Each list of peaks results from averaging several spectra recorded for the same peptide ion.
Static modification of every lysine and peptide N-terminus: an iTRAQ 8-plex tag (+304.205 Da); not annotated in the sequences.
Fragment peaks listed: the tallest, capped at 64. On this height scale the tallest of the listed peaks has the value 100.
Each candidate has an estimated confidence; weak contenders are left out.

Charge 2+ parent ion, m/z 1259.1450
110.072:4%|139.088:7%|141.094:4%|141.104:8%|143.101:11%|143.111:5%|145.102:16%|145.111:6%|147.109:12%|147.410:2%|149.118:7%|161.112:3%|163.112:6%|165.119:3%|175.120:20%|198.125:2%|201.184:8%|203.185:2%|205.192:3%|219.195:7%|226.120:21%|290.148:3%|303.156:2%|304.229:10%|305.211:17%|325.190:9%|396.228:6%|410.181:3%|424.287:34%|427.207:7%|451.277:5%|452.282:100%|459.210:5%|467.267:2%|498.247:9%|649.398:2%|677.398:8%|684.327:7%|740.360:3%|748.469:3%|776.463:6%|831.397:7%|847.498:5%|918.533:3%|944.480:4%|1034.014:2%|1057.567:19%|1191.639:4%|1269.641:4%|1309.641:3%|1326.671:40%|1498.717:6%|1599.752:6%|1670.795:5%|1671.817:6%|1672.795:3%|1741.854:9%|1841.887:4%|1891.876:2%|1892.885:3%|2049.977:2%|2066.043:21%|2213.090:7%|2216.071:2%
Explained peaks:
| m/z | ion |
|---|---|
| 110.072 | imm. H |
| 175.120 | y1 |
| 198.125 | internal PQ-28 |
| 226.120 | internal PQ |
| 290.148 | y2 |
| 305.211 | whole tag |
| 325.190 | internal PQV |
| 396.228 | internal PQVA |
| 410.181 | y3-17 |
| 424.287 | a1 |
| 427.207 | y3 |
| 452.282 | b1 |
| 467.267 | internal PQVAA |
| 498.247 | y4 |
| 649.398 | a3 |
| 677.398 | b3 |
| 684.327 | y5 |
| 748.469 | a4 |
| 776.463 | b4 |
| 831.397 | y6 |
| 847.498 | b5 |
| 918.533 | b6 |
| 944.480 | y7 |
| 1057.567 | y8 |
| 1191.639 | b9 |
| 1269.641 | y10 |
| 1309.641 | y11-17 |
| 1326.671 | y11 |
| 1498.717 | y13 |
| 1599.752 | y14 |
| 1670.795 | y15 |
| 1671.817 | y15 M+1 |
| 1672.795 | y15 M+2 |
| 1741.854 | y16 |
| 2066.043 | y19 |
Putative peptide: FPQVAATGDGPDIIFWAHDR
Confidence in the match: firm
PTMs: only the fixed ones
Formula: C109[13C]7H169N30[15N]O32
Calculated monoisotopic mass: 2516.2755 Da
Share of listed intensity explained: 72%
Order not shown by the fragments: P2-Q3, G8-D9, P11-D12

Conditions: The sample comes from Escherichia coli. Precursor fragmentation: HCD.